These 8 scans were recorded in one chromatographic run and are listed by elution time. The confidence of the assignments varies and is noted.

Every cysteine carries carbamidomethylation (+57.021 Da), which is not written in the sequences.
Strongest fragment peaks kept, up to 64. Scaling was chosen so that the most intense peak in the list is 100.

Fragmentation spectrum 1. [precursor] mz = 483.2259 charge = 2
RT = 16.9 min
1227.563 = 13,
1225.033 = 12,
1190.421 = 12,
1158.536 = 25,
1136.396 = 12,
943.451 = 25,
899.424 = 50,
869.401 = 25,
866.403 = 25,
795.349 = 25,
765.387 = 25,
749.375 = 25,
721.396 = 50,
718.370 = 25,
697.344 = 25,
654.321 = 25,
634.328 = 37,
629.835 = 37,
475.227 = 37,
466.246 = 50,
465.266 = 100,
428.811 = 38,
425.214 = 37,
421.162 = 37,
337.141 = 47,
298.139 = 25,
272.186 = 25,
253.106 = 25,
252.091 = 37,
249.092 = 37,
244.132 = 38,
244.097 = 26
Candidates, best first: unknown

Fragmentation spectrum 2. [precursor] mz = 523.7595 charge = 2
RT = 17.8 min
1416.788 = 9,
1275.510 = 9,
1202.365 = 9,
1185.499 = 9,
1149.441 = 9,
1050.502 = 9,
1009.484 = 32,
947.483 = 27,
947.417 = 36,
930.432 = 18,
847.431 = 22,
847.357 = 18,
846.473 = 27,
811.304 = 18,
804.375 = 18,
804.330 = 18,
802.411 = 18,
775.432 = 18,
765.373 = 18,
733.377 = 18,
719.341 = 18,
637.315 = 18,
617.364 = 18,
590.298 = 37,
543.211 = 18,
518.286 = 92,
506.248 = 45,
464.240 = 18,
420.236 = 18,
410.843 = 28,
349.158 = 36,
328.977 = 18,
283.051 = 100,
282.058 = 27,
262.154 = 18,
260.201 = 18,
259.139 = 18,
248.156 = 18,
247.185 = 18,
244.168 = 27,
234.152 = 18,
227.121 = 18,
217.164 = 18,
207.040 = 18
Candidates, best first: unassigned

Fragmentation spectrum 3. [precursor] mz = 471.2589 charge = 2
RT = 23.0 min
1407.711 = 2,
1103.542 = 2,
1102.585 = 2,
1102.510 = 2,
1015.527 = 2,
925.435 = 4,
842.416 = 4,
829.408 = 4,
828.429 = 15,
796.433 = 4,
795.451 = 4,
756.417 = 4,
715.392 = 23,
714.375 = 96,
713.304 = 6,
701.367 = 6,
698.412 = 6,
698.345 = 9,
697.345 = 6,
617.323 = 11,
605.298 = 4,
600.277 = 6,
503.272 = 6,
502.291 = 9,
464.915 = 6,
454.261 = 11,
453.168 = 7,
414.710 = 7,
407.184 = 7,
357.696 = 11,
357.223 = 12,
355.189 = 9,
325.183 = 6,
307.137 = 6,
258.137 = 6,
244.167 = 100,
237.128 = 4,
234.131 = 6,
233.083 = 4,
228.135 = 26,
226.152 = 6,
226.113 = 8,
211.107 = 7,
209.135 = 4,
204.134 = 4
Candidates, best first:
1) INPDLNQK [0.60]
Explained peaks: y4 502.291, y5 617.323, y6 714.375, y6 2+ 357.696, y7 828.429, y7 2+ 414.710, b2 228.135, b3 325.183, y6-NH3 697.345, b2-NH3 211.107

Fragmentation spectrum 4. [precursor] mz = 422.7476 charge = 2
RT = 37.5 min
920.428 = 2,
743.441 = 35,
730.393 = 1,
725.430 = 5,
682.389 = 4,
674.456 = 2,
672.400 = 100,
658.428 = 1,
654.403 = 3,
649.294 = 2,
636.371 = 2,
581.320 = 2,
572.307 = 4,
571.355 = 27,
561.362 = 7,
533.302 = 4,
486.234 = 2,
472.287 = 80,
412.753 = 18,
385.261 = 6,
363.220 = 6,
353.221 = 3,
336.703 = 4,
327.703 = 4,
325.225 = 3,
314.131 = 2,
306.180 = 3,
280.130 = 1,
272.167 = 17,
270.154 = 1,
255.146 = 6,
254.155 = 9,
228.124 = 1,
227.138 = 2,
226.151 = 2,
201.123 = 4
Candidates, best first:
1) TASISPLR [0.65]
Explained peaks: y3 385.261, y4 472.287, y6 672.400, y6 2+ 336.703, y7 743.441, y6-H2O 654.403, y6-H2O 2+ 327.703, y7-H2O 725.430, y7-H2O 2+ 363.220, internal SI 201.123

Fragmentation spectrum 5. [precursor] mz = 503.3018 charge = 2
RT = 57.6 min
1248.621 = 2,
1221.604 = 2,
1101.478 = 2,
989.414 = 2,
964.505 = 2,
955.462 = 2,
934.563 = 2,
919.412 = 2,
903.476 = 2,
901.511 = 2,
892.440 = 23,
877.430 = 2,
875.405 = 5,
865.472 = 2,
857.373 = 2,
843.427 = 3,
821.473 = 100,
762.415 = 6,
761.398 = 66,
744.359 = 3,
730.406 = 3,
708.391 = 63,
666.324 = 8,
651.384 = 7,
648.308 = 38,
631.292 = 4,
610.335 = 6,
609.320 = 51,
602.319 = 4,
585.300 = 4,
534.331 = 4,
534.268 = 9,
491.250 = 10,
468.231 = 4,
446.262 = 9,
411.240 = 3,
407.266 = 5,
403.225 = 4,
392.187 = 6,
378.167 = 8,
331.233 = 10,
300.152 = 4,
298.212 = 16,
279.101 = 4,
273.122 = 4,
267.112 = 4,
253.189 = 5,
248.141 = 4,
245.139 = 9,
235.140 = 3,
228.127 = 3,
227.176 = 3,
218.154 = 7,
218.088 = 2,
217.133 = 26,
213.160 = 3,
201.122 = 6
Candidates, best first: no reliable match

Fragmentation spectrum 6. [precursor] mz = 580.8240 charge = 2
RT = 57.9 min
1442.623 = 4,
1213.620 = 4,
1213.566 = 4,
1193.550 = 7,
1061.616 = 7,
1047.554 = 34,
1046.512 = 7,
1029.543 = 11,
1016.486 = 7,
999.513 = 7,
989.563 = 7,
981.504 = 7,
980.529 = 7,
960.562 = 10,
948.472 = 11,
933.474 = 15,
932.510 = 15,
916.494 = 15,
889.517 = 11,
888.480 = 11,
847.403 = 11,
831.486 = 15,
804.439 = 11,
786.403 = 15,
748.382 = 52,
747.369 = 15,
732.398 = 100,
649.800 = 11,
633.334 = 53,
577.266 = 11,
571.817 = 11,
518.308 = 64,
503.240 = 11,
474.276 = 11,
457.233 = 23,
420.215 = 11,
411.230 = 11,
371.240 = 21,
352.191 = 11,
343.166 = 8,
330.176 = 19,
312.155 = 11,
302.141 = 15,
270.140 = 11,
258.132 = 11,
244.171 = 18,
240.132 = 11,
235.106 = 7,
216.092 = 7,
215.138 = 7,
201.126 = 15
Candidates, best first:
1) LDTVVDFPVR [0.90]
Monoisotopic mass: 1159.6237 Da | Precursor mass error: +8.4 ppm | Explained intensity: 44% | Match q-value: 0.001
Explained peaks: y3 371.240, y4 518.308, y5 633.334, y6 732.398, y7 831.486, y8 932.510, y9 1047.554, y9-H2O 1029.543, b3-H2O 312.155, b4-H2O 411.230, a2 201.126, parent-H2O 2+ 571.817

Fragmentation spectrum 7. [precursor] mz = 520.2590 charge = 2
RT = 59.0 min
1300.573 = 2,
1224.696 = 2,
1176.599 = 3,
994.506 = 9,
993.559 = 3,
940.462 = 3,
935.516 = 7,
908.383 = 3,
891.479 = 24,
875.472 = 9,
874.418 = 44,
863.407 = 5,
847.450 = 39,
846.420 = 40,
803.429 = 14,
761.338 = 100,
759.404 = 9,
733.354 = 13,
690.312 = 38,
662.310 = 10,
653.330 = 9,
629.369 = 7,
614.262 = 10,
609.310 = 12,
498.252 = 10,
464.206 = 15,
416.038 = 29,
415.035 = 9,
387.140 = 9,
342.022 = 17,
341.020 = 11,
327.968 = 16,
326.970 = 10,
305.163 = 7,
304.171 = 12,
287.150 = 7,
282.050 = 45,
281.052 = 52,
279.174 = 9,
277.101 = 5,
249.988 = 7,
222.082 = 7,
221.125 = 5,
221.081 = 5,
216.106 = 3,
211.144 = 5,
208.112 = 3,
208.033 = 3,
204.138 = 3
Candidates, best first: unidentified

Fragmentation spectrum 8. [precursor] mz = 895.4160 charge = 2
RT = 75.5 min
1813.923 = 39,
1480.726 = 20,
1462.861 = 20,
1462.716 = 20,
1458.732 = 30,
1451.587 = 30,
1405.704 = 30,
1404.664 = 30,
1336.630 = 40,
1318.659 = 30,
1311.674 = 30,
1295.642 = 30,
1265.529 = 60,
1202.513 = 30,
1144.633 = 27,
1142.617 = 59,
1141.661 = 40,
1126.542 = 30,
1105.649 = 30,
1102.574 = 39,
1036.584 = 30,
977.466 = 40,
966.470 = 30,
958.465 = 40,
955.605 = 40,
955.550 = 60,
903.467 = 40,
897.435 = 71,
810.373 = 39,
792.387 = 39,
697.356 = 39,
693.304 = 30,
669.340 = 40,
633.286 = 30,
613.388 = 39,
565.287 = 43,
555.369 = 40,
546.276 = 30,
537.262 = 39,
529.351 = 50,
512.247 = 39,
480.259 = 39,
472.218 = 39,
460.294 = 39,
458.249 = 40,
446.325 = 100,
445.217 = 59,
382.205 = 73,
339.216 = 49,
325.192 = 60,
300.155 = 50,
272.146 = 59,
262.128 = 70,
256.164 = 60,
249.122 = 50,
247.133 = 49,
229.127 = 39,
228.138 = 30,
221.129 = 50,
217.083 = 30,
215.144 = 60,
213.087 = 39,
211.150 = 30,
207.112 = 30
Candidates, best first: unknown

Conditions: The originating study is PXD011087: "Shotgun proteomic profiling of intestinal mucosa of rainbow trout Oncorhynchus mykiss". Organism(s): Oncorhynchus mykiss. Posterior intestinal mucosa scraped, pooled from 3 fish, lysed in urea/thiourea/CHAPS buffer, FASP digestion with trypsin/Lys-C, iRT peptides spiked; microflow C18 LC on TripleTOF 5600+, information-dependent acquisition (Top-40) for library, SWATH for quantification. Recorded for this sample: material: posterior intestinal mucosa; treatment: Yersinia ruckeri biotype 2 (A7959-11) bath exposure; time: 3 days post exposure; extract: FASP tryptic digest. The protease here was trypsin. Instrument used: TripleTOF 5600.